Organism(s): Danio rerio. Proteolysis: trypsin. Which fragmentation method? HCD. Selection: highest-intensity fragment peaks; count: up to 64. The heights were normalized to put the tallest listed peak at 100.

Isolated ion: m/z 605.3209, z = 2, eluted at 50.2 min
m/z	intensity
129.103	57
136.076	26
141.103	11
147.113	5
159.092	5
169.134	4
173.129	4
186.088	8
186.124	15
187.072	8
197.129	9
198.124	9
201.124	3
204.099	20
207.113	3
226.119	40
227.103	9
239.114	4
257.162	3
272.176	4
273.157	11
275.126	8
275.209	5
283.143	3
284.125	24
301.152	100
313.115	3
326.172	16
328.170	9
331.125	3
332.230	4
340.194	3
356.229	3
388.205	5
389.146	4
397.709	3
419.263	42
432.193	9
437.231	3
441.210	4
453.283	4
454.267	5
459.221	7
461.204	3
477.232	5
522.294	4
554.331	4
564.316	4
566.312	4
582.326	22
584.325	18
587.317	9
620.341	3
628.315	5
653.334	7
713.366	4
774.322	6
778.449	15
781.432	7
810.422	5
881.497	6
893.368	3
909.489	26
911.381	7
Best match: GAKPEVPVMPQG - firm, 98%
Precursor error: +4.1 ppm
Matched intensity: 44%
From protein: DNA-(apurinic or apyrimidinic site) lyase (rps3, Q7ZVD9)
Location: 228-239
Taxon: Danio rerio
Specificity: one end was not made by the enzyme
Order not shown by the fragments: G1-K3, P4-V6, Q11-G12
Ions assigned: 204.099: y2; 301.152: y3; 432.193: y4; 628.315: y6; 257.162: b3; 582.326: b6; 340.194: b7^2; 778.449: b8; 909.489: b9; 186.088: y2-18; 187.072: y2-17; 283.143: y3-18; 284.125: y3-17; 564.316: b6-18; 554.331: a6; 881.497: a9; 326.172: int. PEV; 328.170: int. PVM; 454.267: int. KPEV; 522.294: int. PEVPV; 653.334: int. PEVPVM